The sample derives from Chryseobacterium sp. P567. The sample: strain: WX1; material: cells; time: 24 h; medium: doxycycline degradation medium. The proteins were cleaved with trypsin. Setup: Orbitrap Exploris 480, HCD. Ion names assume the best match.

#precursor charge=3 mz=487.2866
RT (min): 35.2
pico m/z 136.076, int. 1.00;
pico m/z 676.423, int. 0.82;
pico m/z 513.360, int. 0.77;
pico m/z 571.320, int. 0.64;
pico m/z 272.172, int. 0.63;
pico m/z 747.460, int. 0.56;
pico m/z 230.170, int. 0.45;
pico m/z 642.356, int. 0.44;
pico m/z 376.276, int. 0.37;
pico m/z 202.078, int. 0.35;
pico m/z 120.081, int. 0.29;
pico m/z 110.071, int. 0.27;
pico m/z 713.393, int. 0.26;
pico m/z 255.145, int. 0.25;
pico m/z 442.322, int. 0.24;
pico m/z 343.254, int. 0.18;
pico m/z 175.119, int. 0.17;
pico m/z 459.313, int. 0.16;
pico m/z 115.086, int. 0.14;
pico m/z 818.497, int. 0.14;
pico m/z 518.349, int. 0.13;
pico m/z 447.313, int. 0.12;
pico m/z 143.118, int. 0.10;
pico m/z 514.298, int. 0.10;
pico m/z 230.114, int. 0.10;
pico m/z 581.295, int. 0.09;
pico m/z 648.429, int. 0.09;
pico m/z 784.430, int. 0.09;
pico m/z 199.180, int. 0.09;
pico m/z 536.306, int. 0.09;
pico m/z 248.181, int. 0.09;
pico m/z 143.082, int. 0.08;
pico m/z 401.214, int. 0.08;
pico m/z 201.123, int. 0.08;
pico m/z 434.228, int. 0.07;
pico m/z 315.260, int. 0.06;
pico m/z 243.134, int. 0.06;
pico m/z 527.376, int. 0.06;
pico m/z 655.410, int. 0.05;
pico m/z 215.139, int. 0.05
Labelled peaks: {"175.12": "y1 +R", "272.17": "y2 +P", "401.21": "y3 +E", "514.30": "y4 +L", "571.32": "y5 +G", "642.36": "y6 +A", "713.39": "y7 +A", "784.43": "y8 +A", "343.25": "b1 +(tmt)-L", "442.32": "b2 +V", "513.36": "b3 +A", "676.42": "b4 +Y", "747.46": "b5 +A", "818.50": "b6 +A", "255.15": "y2-NH3", "315.26": "a1", "648.43": "a4", "115.09": "AA-CO internal", "143.08": "AA internal", "215.14": "LE-CO internal", "243.13": "LE internal", "136.08": "immonium Y", "230.17": "tag ion"}
Proposed sequence: (tmt)-LVAYAAAGLEPR
Est. probability: 99%
Not ruled out: none
Mods: a TMT 6/10/11-plex tag on the N-terminus | Chemical formula: C64[13C]4H111N16[15N]O18 | Calculated monoisotopic mass: 1458.8398 Da | Matched intensity: 75% | Bonds covered: 11 of 11 | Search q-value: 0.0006 | Residues whose order the peaks leave open: none